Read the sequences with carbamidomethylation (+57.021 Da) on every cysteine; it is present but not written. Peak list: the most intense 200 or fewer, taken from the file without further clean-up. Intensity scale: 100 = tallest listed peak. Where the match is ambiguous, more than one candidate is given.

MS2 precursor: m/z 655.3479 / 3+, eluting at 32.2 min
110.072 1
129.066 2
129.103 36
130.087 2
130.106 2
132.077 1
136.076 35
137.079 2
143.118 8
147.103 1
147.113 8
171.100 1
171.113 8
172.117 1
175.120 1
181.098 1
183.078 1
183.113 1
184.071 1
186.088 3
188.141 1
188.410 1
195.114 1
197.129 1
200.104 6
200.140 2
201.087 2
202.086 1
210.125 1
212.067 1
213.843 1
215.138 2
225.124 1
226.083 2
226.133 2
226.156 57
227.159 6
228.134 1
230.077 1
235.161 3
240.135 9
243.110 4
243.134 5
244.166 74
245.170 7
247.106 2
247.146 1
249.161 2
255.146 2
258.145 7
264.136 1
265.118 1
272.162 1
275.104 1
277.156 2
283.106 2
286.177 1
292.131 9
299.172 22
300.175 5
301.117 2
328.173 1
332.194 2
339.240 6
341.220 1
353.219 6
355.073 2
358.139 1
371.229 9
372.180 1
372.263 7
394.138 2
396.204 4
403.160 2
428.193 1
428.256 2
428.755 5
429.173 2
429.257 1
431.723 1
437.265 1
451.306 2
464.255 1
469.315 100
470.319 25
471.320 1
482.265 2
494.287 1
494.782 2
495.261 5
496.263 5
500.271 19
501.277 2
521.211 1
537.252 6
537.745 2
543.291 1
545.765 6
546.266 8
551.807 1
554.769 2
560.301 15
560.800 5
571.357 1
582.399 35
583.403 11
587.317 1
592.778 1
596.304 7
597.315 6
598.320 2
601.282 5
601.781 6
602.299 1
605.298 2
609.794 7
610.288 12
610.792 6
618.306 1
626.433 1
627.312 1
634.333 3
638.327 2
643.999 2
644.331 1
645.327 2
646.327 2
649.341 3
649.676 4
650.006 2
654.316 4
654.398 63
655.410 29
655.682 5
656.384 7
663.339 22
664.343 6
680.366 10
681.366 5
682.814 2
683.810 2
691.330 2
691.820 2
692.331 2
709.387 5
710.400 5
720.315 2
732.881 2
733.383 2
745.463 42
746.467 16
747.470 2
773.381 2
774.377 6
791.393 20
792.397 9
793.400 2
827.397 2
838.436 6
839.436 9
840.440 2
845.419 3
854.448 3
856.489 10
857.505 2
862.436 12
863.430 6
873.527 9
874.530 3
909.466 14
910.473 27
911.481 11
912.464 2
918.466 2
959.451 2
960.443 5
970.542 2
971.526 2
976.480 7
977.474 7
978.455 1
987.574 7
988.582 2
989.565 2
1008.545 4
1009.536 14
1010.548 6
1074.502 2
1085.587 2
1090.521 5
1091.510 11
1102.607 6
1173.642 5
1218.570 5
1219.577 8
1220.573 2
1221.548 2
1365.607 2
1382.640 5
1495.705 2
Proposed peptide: KELEYQAN(deam)NQYIPKPK
Confidence in the match: leaning
Next best: KELEYQANN(deam)QYIPKPK, doubtful
These differ only in where the modification sits.
Source protein: UDP-glucuronic acid decarboxylase 1 (UXS1, Q8NBZ7)
Position in protein: 393-408
Protein's organism: Homo sapiens
Labelled peaks (top candidate): 129.103 is y1-H2O | 130.087 is y1-NH3 | 130.106 is y1-H2O+i | 136.076 is Y immonium | 137.079 is Y immonium+i | 147.113 is y1 | 200.104 is int QA | 215.138 is int EL-CO | 225.124 is int EL-H2O | 226.156 is y2-H2O | 227.159 is y2-H2O+i | 230.077 is int N(deam)N | 235.161 is y4(2+) | 240.135 is b2-H2O | 243.110 is int NQ | 243.134 is int EL | 244.166 is y2 | 245.170 is y2+i | 249.161 is int YI-CO | 258.145 is b2 | 264.136 is int YQ-CO | 277.156 is int YI | 292.131 is int YQ | 301.117 is int AN(deam)N | 339.240 is int IPK | 353.219 is b3-H2O | 358.139 is int N(deam)NQ | 371.229 is b3 | 372.180 is int ELE | 372.263 is y3 | 396.204 is b6(2+) | 428.755 is y7-NH3(2+) | 429.173 is int QAN(deam)N | 429.257 is y7-NH3(2+)+i | 431.723 is b7(2+) | 437.265 is y7(2+) | 451.306 is y4-H2O | 469.315 is y4 | 470.319 is y4+i | 471.320 is y4+2i | 482.265 is b4-H2O | 494.287 is y8(2+) | 500.271 is b4 | 501.277 is b4+i | 537.252 is b9-H2O(2+) | 537.745 is b9-NH3(2+) | 543.291 is y9-NH3(2+) | 546.266 is b9(2+) | 551.807 is y9(2+) | 582.399 is y5 | 583.403 is y5+i | 587.317 is y10(2+) | 601.282 is b10-H2O(2+) | 601.781 is b10-NH3(2+) | 610.288 is b10(2+) | 610.792 is b10(2+)+i | 645.327 is b5-H2O | 649.341 is prec-H2O(3+) | 649.676 is prec-NH3(3+) | 650.006 is prec-NH3(3+)+i | 663.339 is b5 | 664.343 is b5+i | 682.814 is b11-H2O(2+) | 691.820 is b11(2+) | 732.881 is y12(2+) | 733.383 is y12(2+)+i | 745.463 is y6 | 746.467 is y6+i | 747.470 is y6+2i | 773.381 is b6-H2O | 774.377 is b6-NH3 | 791.393 is b6 | 792.397 is b6+i | 793.400 is b6+2i | 845.419 is b7-NH3 | 856.489 is y7-NH3 | 862.436 is b7 | 873.527 is y7 | 874.530 is y7+i | 909.466 is b15(2+) | 918.466 is y15(2+) | 959.451 is b8-H2O | 960.443 is b8-NH3 | 970.542 is y8-NH3 | 987.574 is y8 | 988.582 is y8+i | 1085.587 is y9-NH3 | 1091.510 is b9 | 1102.607 is y9 | 1173.642 is y10 | 1219.577 is b10 | 1220.573 is b10+i | 1365.607 is b11-NH3 | 1382.640 is b11 | 1495.705 is b12

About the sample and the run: Sample organism: Homo sapiens. Digestion of the proteins employed trypsin. Fragmented by HCD.